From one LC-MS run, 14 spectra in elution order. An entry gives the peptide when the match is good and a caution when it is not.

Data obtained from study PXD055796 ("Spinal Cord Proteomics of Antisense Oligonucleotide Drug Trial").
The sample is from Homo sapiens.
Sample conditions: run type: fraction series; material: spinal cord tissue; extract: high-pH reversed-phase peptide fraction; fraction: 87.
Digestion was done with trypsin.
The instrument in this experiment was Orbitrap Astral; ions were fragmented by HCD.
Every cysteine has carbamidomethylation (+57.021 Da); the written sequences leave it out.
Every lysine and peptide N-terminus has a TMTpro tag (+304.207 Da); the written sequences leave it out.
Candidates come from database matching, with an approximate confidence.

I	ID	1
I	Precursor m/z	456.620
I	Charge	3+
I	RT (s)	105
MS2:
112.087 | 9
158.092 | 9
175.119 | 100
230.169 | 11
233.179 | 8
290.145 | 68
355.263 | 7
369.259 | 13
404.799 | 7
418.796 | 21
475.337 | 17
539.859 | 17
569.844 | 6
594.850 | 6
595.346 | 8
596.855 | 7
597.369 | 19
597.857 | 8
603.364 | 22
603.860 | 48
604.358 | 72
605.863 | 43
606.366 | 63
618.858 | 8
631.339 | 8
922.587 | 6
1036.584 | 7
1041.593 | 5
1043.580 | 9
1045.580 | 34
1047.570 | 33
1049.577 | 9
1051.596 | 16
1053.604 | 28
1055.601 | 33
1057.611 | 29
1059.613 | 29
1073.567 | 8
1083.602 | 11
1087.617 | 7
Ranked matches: unknown
Measured neutral mass: 1366.838 Da

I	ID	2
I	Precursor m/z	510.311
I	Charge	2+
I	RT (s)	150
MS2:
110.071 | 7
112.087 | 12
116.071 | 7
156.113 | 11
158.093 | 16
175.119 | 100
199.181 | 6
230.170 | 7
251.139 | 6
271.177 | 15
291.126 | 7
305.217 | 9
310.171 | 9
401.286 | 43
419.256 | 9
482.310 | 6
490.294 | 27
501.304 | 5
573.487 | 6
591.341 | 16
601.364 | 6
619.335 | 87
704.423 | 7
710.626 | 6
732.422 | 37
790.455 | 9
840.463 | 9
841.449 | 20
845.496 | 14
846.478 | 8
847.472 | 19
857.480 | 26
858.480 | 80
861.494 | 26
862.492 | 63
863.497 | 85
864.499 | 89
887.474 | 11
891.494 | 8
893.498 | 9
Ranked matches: no peptide assigned
Measured neutral mass: 1018.607 Da

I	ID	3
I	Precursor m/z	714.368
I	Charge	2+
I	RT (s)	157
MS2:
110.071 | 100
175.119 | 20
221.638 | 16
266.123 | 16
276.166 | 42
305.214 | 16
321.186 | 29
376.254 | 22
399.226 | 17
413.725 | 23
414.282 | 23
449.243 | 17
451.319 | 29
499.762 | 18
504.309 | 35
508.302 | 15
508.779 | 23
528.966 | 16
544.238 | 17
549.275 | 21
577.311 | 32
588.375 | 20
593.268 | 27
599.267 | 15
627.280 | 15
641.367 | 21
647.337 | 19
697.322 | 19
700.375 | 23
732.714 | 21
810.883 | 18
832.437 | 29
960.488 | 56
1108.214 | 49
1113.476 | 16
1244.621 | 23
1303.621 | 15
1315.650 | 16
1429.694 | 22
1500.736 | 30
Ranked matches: not identified
Measured neutral mass: 1426.721 Da

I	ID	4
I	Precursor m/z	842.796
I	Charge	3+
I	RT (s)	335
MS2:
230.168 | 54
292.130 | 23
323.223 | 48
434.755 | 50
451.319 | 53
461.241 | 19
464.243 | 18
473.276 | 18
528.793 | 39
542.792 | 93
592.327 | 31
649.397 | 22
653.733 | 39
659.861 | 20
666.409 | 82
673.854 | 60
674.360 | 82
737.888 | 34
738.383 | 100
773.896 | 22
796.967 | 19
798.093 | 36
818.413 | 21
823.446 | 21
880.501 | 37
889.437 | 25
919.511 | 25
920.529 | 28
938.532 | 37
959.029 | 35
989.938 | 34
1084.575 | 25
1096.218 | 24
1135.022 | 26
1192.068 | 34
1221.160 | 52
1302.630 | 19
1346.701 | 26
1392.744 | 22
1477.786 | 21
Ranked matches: none found
Measured neutral mass: 2525.366 Da

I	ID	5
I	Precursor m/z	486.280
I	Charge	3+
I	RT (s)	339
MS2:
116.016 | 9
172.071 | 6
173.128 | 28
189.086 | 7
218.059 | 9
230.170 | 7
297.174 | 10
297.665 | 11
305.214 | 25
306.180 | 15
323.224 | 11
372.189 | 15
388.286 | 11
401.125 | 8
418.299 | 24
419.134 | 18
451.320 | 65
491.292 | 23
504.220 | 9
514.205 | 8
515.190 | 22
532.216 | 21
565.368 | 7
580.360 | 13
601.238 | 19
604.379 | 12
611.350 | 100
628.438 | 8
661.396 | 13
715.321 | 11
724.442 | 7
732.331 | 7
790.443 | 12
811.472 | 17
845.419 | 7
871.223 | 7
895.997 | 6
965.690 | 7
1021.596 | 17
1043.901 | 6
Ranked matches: {"WLGESEK": 0.95}
Calculated mass: 1455.8219 Da
Explained intensity: 26%
Bonds covered: 6 of 6
Measured neutral mass: 1455.818 Da
Marked peaks: 305.214 is cleaved tag, 451.320 is y1, 491.292 is b1, 580.360 is y2, 604.379 is b2, 661.396 is b3, 790.443 is b4

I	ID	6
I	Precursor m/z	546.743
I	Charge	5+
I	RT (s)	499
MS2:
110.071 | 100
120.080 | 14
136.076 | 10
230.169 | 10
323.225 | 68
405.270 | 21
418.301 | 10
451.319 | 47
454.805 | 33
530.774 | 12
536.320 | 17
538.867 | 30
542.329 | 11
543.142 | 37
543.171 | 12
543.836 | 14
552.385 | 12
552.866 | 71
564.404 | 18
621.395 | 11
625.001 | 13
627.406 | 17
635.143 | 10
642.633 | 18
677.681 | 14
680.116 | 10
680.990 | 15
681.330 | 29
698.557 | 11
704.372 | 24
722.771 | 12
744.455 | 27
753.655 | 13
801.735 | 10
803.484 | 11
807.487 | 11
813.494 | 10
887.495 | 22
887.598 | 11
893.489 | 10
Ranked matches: no confident match
Measured neutral mass: 2728.679 Da

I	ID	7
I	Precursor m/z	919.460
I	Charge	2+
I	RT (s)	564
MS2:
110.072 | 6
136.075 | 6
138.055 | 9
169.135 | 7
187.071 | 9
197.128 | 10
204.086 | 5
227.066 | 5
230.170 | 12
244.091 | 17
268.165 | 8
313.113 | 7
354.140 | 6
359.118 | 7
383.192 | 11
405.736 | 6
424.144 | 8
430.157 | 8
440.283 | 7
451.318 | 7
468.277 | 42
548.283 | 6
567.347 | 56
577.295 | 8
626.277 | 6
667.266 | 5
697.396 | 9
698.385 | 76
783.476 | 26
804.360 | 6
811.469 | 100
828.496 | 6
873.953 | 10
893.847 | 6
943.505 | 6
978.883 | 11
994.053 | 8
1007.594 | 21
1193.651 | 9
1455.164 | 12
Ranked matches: unidentified
Measured neutral mass: 1836.905 Da

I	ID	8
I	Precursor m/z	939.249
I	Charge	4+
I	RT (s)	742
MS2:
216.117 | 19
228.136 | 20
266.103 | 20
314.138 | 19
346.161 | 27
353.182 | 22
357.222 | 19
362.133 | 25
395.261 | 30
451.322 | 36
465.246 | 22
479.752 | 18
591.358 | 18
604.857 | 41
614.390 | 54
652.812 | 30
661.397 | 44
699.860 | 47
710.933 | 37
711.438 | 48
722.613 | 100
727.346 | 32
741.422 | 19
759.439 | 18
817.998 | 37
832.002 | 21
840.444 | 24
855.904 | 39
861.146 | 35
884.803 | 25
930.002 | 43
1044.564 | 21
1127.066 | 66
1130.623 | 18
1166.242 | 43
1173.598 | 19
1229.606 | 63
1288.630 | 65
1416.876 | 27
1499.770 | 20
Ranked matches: {"KGDGEILVELVQYCHTQMDVTDYK": 0.85, "other": 0.15}
Calculated mass: 3752.9575 Da
Explained intensity: 23%
Bonds covered: 7 of 23
Measured neutral mass: 3752.967 Da
Marked peaks: 451.322 is y1, 604.857 is b6^2+, 614.390 is y2, 661.397 is b7^2+, 710.933 is b8^2+, 711.438 is b8^2+ iso1, 832.002 is b10^2+, 1044.564 is y6

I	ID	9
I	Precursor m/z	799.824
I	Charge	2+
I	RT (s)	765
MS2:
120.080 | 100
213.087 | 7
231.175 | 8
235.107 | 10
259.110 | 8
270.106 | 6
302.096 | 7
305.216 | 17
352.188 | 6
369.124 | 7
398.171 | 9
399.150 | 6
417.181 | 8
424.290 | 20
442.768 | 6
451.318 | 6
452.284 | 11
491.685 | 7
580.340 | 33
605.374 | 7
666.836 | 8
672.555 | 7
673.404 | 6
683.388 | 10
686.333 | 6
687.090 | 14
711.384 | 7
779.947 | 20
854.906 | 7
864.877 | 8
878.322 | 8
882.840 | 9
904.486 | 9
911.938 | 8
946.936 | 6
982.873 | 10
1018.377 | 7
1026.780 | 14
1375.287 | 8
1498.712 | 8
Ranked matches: unidentified
Measured neutral mass: 1597.633 Da

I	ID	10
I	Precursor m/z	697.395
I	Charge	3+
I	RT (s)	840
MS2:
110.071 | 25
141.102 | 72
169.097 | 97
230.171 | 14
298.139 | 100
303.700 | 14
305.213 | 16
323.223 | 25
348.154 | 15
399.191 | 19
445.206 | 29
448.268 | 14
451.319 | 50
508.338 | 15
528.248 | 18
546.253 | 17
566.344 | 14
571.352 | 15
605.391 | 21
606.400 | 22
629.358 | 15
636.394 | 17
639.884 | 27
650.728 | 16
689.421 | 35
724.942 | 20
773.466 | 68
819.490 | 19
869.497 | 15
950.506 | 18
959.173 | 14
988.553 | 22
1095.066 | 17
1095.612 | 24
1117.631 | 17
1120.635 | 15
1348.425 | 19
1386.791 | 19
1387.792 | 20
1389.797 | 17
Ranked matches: unknown
Measured neutral mass: 2089.163 Da

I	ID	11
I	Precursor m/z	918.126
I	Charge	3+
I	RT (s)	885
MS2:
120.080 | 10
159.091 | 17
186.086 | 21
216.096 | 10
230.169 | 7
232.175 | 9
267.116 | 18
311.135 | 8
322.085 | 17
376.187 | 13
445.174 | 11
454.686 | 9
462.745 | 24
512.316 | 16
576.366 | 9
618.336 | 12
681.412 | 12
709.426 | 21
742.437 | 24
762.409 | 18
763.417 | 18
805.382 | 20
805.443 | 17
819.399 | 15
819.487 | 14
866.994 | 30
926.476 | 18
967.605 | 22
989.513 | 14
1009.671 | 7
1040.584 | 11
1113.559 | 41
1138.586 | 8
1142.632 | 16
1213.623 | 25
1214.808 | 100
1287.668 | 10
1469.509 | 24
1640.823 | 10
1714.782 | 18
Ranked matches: not identified
Measured neutral mass: 2751.356 Da

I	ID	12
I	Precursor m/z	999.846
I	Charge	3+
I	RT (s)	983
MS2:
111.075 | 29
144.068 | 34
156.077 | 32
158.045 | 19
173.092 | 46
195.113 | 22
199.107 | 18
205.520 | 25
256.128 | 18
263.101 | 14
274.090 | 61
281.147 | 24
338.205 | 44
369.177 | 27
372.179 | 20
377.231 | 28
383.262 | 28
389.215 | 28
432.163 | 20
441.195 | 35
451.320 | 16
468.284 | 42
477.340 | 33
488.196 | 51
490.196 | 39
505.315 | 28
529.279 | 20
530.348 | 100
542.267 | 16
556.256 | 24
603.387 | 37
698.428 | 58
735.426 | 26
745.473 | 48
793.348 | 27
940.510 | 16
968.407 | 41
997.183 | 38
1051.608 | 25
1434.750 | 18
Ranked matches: none found
Measured neutral mass: 2996.516 Da

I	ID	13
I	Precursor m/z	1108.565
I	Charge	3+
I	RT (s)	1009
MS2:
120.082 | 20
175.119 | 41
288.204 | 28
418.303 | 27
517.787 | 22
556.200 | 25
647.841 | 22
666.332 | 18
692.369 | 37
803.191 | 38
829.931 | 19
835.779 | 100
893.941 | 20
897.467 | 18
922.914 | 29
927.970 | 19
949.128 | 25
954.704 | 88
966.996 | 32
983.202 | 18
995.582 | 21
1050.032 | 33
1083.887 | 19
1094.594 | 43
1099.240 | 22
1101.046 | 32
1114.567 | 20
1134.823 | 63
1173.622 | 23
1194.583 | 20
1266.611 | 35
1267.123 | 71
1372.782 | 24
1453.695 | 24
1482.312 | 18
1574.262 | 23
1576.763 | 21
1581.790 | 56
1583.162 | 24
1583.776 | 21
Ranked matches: no reliable match
Measured neutral mass: 3322.673 Da

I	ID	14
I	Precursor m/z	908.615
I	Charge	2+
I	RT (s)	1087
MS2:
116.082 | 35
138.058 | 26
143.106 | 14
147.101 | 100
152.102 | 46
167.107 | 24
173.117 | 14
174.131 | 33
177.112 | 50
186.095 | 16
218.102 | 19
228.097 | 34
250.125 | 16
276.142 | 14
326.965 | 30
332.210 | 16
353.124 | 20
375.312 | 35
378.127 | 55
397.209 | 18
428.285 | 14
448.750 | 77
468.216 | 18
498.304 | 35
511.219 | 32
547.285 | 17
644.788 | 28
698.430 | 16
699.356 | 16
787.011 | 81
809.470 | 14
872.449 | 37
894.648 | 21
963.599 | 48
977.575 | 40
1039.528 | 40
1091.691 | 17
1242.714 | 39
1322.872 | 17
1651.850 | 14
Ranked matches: unassigned
Measured neutral mass: 1815.215 Da